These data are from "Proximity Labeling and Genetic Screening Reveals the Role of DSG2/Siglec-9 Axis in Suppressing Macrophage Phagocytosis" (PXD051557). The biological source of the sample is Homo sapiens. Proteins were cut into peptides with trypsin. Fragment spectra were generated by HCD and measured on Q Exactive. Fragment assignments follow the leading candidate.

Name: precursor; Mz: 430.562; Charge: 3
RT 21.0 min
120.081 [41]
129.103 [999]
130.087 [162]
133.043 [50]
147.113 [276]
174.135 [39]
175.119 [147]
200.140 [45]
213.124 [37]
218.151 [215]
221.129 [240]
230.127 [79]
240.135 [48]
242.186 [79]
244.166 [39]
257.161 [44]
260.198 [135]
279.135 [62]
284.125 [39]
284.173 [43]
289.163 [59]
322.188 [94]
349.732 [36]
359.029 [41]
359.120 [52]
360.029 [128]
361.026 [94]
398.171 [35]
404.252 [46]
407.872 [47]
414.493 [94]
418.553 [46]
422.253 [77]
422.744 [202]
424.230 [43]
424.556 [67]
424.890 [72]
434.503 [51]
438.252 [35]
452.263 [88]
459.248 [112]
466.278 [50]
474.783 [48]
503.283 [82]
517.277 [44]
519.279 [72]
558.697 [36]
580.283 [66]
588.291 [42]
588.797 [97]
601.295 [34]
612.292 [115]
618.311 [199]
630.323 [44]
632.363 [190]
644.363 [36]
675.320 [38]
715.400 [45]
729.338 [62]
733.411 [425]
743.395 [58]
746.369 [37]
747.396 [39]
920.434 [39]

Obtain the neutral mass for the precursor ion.
Multiplying (m/z − 1.00728) by 3 gives a neutral mass of 1288.664 Da.

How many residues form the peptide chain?
11 amino acid residues.

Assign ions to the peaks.
y1 = 147.113, y2 = 260.198, y4 = 503.283, y5 = 618.311, y6 = 746.369, y8 = 920.434, y10^2 = 588.797, b2 = 242.186, y1-H2O = 129.103, y1-NH3 = 130.087, y6-NH3 = 729.338, y10-NH3^2 = 580.283, p-H2O^3 = 424.556, p-NH3^3 = 424.890, int(DNE) = 359.120

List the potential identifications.
IKQSSQDNELK - 99%

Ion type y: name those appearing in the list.
y1, y2, y4, y5, y6, y8 and y10.

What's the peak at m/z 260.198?
At m/z 260.198 the ion is y2, which denotes the last 2 residues (LK), charge 1+.

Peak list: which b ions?
b2.

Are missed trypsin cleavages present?
Yes; the enzyme missed 1, after K2.